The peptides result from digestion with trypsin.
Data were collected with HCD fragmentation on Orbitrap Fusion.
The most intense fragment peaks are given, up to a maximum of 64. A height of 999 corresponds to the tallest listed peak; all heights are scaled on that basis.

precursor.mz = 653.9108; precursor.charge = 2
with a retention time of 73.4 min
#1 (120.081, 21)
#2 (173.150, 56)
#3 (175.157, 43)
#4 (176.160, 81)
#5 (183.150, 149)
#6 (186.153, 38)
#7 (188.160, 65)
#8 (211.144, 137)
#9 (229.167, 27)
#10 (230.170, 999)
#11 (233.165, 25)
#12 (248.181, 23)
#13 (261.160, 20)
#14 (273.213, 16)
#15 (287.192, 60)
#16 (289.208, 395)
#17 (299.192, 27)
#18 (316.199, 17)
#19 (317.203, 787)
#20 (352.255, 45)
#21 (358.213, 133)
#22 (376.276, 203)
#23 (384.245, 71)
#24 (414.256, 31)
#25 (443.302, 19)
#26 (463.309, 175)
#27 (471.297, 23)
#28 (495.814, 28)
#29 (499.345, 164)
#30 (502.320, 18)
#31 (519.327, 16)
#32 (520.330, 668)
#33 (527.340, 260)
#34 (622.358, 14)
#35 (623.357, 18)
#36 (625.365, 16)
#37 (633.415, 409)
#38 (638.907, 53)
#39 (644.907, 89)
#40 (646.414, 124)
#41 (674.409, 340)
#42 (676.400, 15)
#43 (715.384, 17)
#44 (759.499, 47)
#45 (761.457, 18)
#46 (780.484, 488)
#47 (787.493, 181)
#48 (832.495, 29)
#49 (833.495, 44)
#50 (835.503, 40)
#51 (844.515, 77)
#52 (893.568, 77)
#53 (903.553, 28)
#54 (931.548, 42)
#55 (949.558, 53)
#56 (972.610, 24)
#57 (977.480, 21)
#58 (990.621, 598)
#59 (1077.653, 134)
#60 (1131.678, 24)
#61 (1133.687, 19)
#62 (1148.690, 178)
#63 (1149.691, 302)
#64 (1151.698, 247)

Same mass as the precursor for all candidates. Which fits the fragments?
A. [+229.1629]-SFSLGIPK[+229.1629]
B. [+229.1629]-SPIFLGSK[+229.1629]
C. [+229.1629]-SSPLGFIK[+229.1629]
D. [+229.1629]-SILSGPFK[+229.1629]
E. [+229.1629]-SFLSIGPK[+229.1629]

The answer is [+229.1629]-SPIFLGSK[+229.1629], option B.

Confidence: 99%
Ion assignments:
imm F 120.081
int(PI-CO) 183.150
int(PI) 211.144
whole tag 230.170
int(IF-CO) 233.165
int(IF) 261.160
a1 289.208
b1 317.203
int(PIF) 358.213
y1 376.276
b2 414.256
y2 463.309
int(PIFL) 471.297
y7²⁺ 495.814
a3 499.345
y3-H2O 502.320
y3 520.330
b3 527.340
y4 633.415
parent-H2O²⁺ 644.907
a4 646.414
b4 674.409
a5 759.499
y5 780.484
b5 787.493
b6 844.515
y6 893.568
a7 903.553
b7 931.548
y7-H2O 972.610
y7 990.621